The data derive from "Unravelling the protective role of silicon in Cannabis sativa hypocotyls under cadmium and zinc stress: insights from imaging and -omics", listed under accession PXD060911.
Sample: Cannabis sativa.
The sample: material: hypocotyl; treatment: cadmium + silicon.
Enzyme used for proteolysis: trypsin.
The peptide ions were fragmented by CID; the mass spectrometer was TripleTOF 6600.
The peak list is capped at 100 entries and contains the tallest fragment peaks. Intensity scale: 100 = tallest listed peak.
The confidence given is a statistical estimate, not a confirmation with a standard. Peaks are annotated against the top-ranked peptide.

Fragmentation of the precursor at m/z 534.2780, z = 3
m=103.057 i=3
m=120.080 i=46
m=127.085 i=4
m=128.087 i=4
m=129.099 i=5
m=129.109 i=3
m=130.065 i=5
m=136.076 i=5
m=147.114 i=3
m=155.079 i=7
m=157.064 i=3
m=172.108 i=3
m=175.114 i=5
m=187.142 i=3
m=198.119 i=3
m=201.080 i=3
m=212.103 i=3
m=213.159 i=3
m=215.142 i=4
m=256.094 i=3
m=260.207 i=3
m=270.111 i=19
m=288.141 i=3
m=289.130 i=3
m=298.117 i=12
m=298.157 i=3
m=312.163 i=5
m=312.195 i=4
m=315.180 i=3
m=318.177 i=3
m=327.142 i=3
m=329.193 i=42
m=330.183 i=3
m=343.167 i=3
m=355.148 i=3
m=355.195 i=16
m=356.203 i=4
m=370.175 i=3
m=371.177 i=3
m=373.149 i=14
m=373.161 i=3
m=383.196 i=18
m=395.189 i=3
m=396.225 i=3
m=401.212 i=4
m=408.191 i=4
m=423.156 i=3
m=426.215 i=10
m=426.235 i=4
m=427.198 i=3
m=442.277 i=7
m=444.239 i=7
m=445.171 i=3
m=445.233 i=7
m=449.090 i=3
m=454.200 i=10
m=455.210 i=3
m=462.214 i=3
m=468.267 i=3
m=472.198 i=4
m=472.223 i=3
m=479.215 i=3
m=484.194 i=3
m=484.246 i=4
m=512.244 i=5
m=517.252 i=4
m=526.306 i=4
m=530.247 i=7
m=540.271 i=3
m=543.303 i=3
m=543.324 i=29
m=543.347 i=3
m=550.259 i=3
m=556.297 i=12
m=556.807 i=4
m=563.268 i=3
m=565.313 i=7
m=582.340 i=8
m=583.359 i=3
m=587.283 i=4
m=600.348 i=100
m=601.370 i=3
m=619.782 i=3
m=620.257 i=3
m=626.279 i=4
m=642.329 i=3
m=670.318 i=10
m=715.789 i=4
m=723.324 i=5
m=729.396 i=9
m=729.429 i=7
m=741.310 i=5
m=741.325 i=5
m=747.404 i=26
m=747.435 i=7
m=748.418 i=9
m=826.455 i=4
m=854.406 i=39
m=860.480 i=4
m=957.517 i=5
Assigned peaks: 600.348 y6, 120.080 Imm-F, 329.193 y3, 854.406 b8, 543.324 y5, 747.404 y7, 270.111 internal PGD, 373.149 b3, 298.117 b2-H2O, 556.297 y11-H2O++, 454.200 b4-H2O, 729.396 y7-H2O, 582.340 y6-H2O, 442.277 y4, 565.313 y11++, 312.163 y3-NH3, 741.325 b7, 957.517 y9-H2O, 312.195 internal TLP, 526.306 y5-NH3, 587.283 internal PGDLFG, 472.223 b4
ID: EWGVPGDLFGTLPGR
Posterior probability: 99%
PTMs: none
Formula: C74H109N19O21
Error: +4.8 ppm
Explained intensity: 56%
Residues whose order the peaks leave open: E1-G3, P5-D7, P13-R15